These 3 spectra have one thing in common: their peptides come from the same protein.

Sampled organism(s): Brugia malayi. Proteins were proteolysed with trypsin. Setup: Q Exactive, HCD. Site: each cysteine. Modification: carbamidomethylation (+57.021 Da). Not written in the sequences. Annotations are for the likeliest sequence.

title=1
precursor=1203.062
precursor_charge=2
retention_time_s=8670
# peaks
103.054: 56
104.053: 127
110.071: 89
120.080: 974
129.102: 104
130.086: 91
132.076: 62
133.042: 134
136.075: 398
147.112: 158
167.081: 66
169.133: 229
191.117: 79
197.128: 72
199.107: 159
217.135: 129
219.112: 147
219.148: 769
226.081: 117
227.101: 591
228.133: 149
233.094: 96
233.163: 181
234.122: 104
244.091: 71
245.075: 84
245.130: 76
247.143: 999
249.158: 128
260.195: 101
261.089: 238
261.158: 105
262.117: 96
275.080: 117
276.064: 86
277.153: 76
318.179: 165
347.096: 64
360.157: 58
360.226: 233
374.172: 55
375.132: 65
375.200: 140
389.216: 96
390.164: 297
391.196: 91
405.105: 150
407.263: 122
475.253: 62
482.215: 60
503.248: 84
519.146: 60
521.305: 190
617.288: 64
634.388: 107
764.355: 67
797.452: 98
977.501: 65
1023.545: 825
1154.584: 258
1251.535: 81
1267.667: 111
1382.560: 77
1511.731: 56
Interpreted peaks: 104.053: imm(M); 120.080: imm(F); 129.102: y1-H2O; 130.086: y1-NH3; 133.042: imm(C(cam)); 136.075: imm(Y); 147.112: y1; 199.107: int. PE-CO; 217.135: int. IM-CO; 219.148: a2; 226.081: int. EN-H2O; 227.101: int. PE; 228.133: int. LN; 233.094: int. ME-CO; 233.163: int. FI-CO; 234.122: int. NF-CO; 244.091: int. EN; 245.075: int. DE; 245.130: int. IM; 247.143: b2; 249.158: int. YL-CO; 260.195: y2; 261.089: int. ME; 261.158: int. FI; 262.117: int. NF; 275.080: int. NC; 276.064: int. CD; 277.153: int. YL; 360.226: b3; 374.172: int. IME; 375.132: int. MEN; 375.200: int. LNF; 390.164: int. PEY; 391.196: int. YLN; 405.105: int. CDE; 407.263: y3; 503.248: int. PEYL; 519.146: int. ENCD; 521.305: y4; 617.288: int. PEYLN; 634.388: y5; 764.355: int. PEYLNF; 797.452: y6; 1023.545: y8; 1154.584: y9; 1251.535: b10; 1267.667: y10; 1382.560: b11; 1511.731: y12
First choice: VFIMENCDELMPEYLNFIK
Chance of being right: 0.99

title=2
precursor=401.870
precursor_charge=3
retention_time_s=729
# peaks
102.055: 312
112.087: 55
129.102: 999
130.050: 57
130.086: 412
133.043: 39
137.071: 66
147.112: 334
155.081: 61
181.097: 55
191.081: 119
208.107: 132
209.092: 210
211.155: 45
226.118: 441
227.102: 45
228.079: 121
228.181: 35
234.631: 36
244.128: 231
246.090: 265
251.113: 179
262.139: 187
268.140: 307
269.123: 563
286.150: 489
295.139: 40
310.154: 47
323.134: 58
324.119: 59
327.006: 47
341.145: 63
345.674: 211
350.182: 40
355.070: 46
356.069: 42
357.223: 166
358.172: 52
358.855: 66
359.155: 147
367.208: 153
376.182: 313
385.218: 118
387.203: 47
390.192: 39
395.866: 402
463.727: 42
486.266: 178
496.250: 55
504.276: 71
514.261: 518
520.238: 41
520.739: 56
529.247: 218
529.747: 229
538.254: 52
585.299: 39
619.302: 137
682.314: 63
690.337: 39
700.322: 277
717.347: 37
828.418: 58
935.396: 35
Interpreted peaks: 102.055: a1; 112.087: imm(R-NH3); 129.102: y1-H2O; 130.086: y1-NH3; 147.112: y1; 244.128: y2-H2O; 262.139: y2; 268.140: b2-H2O; 269.123: b2-NH3; 286.150: b2; 310.154: y5++; 345.674: y6++; 357.223: a3; 358.172: y3-H2O; 358.855: y9+++; 359.155: y3-NH3; 367.208: b3-H2O; 376.182: y3; 385.218: b3; 395.866: parent-H2O+++; 486.266: y4-H2O; 496.250: b4-H2O; 504.276: y4; 514.261: b4; 520.238: b9-H2O++; 520.739: b9-NH3++; 529.247: b9++; 529.747: b9++ 13C; 585.299: b5; 619.302: y5; 682.314: b6-H2O; 690.337: y6; 700.322: b6; 828.418: b7
First choice: ERVEADKNDK
Chance of being right: 0.99

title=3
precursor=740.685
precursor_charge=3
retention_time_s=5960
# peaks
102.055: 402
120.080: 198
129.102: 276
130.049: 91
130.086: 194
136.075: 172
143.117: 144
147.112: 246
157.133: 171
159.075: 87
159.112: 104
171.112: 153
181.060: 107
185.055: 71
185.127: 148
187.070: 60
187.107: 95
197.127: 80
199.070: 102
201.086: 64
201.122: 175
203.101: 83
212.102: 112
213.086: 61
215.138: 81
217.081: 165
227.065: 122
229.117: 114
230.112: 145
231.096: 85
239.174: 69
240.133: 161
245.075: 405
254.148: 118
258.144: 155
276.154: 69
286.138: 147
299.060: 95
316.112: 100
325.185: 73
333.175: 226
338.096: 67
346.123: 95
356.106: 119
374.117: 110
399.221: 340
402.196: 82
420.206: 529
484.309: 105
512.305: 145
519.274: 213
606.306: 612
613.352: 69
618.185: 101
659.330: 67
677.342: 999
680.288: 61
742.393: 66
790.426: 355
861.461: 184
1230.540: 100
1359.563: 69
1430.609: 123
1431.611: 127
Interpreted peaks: 102.055: imm(E); 129.102: y1-H2O; 130.086: y1-NH3; 143.117: a2; 147.112: y1; 157.133: int. AI-CO; 159.075: int. AS; 159.112: int. SV-CO; 171.112: b2; 185.127: int. AI; 187.070: int. GE; 187.107: int. SV; 197.127: int. IT-H2O; 201.086: int. EA; 201.122: int. LD-CO; 203.101: int. TE-CO; 213.086: int. TE-H2O; 215.138: int. IT; 217.081: int. ED-CO; 227.065: int. ED-H2O; 229.117: int. LD; 231.096: int. TE; 245.075: int. ED; 258.144: y2-H2O; 276.154: y2; 286.138: int. GLD; 316.112: int. DEA; 333.175: y3; 346.123: int. TED; 356.106: int. EDE-H2O; 374.117: int. EDE; 399.221: b4; 402.196: y4-H2O; 420.206: y4; 484.309: a5; 512.305: b5; 519.274: y5; 606.306: y6; 613.352: b6; 659.330: y7-H2O; 677.342: y7; 742.393: b7; 790.426: y8; 861.461: y9; 1230.540: b11; 1359.563: b12; 1430.609: b13; 1431.611: b13 13C
First choice: LGLDITEDEEDEAIASVSGEK
Chance of being right: 0.99

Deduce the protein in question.
Heat shock protein 90 (bma-hsp-90, A0A0H5S7Y7).

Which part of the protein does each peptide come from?
VFIMENCDELMPEYLNFIK (350-368), ERVEADKNDK (630-639), LGLDITEDEEDEAIASVSGEK (676-696).

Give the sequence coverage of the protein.
That is 50 of 717 residues, so 7%.